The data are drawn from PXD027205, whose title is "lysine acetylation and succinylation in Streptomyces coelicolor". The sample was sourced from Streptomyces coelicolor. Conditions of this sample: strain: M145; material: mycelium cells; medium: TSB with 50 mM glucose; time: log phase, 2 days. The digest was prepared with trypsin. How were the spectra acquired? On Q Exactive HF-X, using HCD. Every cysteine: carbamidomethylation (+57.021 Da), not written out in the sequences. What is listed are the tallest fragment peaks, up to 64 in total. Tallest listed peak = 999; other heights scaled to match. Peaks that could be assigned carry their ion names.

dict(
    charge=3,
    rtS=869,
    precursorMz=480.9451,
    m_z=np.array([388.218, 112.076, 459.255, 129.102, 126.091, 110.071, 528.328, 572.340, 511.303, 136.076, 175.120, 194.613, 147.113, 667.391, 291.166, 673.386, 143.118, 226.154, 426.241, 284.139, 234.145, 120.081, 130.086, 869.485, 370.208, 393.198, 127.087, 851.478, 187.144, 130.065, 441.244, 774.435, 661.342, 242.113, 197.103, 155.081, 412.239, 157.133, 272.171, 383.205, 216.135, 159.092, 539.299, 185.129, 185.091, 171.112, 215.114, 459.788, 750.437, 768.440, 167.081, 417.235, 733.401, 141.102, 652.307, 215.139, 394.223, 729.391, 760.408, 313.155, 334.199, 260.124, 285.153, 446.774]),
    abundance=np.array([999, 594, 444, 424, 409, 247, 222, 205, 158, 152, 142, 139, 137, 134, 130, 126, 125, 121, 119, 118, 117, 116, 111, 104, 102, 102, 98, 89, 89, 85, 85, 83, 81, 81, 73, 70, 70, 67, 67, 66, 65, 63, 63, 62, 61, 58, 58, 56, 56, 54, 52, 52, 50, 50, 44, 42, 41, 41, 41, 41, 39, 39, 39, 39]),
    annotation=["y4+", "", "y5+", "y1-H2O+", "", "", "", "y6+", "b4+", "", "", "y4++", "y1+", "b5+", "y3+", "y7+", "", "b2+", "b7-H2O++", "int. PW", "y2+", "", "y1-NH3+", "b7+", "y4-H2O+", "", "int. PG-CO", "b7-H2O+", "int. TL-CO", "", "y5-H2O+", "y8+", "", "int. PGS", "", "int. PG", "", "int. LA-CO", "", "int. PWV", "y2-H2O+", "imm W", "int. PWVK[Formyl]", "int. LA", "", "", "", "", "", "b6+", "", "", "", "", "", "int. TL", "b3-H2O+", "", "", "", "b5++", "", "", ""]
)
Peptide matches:
- KPWVK[Formyl]TTLAPGSK | strong
Chemical formula: C67H109N17O18
Calculated monoisotopic mass: 1439.8137 Da
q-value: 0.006
From protein: Aconitate hydratase (sacA, Q7AKF3)
Precursor neutral mass: 1439.813 Da